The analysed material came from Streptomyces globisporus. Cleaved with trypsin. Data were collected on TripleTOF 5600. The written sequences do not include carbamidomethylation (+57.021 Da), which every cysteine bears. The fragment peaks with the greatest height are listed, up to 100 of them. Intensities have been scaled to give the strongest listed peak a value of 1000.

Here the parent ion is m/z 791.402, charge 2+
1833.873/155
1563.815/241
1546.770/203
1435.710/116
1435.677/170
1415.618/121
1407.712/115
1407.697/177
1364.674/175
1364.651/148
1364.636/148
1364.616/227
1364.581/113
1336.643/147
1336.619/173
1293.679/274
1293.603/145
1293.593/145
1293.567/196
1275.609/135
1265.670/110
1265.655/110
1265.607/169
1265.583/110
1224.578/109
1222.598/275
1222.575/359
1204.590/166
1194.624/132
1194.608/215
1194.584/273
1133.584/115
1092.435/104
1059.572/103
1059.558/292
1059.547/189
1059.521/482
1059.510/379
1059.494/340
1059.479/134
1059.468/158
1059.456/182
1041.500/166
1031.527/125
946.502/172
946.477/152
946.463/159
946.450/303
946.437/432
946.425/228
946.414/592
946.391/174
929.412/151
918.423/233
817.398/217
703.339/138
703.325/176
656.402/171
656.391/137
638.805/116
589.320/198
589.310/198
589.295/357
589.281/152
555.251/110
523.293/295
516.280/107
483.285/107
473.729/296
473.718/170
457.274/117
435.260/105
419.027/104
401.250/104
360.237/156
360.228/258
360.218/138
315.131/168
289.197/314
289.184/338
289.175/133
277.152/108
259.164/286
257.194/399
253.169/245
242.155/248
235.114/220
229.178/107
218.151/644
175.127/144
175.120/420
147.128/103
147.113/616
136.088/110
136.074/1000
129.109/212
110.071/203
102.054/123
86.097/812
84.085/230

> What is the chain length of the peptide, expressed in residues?
The peptide has 14 residues.

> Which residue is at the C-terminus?
Lysine, i.e. K.

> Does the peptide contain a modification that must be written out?
No, nothing to report.

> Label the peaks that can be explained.
136.07  Y immonium
86.10  L/I immonium
218.15  y2
147.11  y1
1059.52  b9
946.44  b8
1222.58  b10
289.18  y3
523.29  y5
1194.58  a10
360.23  y4
253.17  b2-NH3
817.40  b7
589.31  b5
1407.70  a13
473.72  b8++
1041.50  b9-H2O
1204.59  b10-H2O
929.41  b8-NH3
1364.65  b12
1293.60  b11
703.34  b6
1275.61  b11-H2O
1031.53  a9
102.05  E immonium
1435.71  b13
638.81  b11-NH3++

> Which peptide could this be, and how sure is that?
LRGFDNNELYAAAK, 99%

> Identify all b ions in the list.
b5, b6, b7, b8, b9, b10, b11, b12 and b13.